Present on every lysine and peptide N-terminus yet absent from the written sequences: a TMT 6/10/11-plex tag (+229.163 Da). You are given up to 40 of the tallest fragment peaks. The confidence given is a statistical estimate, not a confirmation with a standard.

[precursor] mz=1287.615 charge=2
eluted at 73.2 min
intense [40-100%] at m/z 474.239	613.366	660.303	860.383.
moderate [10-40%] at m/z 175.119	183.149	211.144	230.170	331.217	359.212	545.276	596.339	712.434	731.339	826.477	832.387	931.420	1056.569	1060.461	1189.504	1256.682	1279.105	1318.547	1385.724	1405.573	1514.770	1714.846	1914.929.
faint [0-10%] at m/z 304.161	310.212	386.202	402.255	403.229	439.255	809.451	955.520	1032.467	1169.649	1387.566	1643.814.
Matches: {"EDADAEAEEESLTENVPIVER": "near certain, 99%"}
Formula: C104[13C]4H173N26[15N]O45
Peak annotations:
- y1, 175.119
- internal PI-CO, 183.149
- internal PI, 211.144
- cleaved tag, 230.170
- y2, 304.161
- internal VPI, 310.212
- a1, 331.217
- b1, 359.212
- y3-NH3, 386.202
- y3, 403.229
- internal PIVE, 439.255
- b2, 474.239
- b3, 545.276
- y5-NH3, 596.339
- y5, 613.366
- b4, 660.303
- y6, 712.434
- b5, 731.339
- y7-NH3, 809.451
- y7, 826.477
- a6, 832.387
- b6, 860.383
- b7, 931.420
- y8, 955.520
- a8, 1032.467
- y9, 1056.569
- b8, 1060.461
- y10, 1169.649
- b9, 1189.504
- y11, 1256.682
- precursor-NH3++, 1279.105
- b10, 1318.547
- y12, 1385.724
- b11-H2O, 1387.566
- b11, 1405.573
- y13, 1514.770
- y14, 1643.814
- y15, 1714.846
- y17, 1914.929

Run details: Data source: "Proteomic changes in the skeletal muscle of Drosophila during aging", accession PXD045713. The material is from Drosophila melanogaster. Sample details: run type: fraction series; strain: w1118; material: thorax (skeletal muscle), male; mixed conditions: age 1 week and 8 weeks; fraction: 10. Digestion: trypsin. Mass spectrometer: Orbitrap Fusion. Fragmentation method: HCD.